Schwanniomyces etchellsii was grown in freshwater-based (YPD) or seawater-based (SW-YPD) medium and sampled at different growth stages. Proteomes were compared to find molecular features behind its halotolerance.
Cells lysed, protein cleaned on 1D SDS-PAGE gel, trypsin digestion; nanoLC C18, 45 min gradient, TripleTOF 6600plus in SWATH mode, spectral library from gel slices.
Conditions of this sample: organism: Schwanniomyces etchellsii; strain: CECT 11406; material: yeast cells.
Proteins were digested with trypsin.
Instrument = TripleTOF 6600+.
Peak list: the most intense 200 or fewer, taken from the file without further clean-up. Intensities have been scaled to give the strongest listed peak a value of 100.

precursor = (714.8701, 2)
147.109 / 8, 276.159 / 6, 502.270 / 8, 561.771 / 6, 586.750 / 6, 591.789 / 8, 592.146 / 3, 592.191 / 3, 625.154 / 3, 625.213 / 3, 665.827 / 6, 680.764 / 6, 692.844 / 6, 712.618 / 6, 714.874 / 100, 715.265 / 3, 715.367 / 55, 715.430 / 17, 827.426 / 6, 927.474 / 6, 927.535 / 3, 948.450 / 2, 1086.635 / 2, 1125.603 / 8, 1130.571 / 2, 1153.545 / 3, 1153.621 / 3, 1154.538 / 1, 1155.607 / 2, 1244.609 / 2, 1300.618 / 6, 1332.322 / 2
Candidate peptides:
1) ALNERELTPEEK (prob. 90%)
Mods: none; Calculated mass: 1427.7256 Da; Precursor error: +0.0 ppm; Share of listed intensity explained: 41%; Cleavages seen: 4 of 11; Neutral mass: 1427.726 Da
Peak assignments: 276.159 [y2]; 1130.571 [y9]; 1244.609 [y10]; 927.474 [b8]; 827.426 [y7-18]; 714.874 [prec^2]